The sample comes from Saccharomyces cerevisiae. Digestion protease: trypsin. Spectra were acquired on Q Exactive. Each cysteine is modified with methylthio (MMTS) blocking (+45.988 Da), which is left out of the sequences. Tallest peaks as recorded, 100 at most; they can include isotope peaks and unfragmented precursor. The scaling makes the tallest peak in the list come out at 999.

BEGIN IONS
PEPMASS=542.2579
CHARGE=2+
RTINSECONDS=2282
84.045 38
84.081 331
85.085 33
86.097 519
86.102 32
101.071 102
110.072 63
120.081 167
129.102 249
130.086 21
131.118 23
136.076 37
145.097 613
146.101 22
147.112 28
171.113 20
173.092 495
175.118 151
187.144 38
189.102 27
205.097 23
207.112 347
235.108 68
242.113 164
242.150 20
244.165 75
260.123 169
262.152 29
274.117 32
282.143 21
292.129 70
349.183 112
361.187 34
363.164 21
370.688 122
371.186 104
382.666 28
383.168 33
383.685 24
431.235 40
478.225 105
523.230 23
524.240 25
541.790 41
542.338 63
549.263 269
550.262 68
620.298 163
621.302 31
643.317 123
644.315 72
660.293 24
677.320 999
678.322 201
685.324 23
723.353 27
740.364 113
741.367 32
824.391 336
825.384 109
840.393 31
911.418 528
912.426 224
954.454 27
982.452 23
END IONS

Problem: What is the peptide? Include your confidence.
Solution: TASFGAAESSR
P(correct): 0.99

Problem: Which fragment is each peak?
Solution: 84.045 = immonium E-18 | 120.081 = immonium F | 145.097 = a2 | 146.101 = a2 iso1 | 173.092 = b2 | 175.118 = y1 | 205.097 = int. FG | 207.112 = int. SF-28 | 235.108 = int. SF | 242.113 = b3-18 | 260.123 = b3 | 262.152 = y2 | 274.117 = int. SFG-18 | 292.129 = int. SFG | 349.183 = y3 | 363.164 = int. ASFG | 478.225 = y4 | 549.263 = y5 | 550.262 = y5 iso1 | 620.298 = y6 | 621.302 = y6 iso1 | 660.293 = y7-17 | 677.320 = y7 | 678.322 = y7 iso1 | 824.391 = y8 | 911.418 = y9 | 912.426 = y9 iso1 | 982.452 = y10

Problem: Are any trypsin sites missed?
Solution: No missed sites.

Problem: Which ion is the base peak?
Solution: m/z 677.320 is labelled y7, which refers to the last 7 residues (GAAESSR), charge 1+.

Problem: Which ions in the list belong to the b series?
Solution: b2 and b3.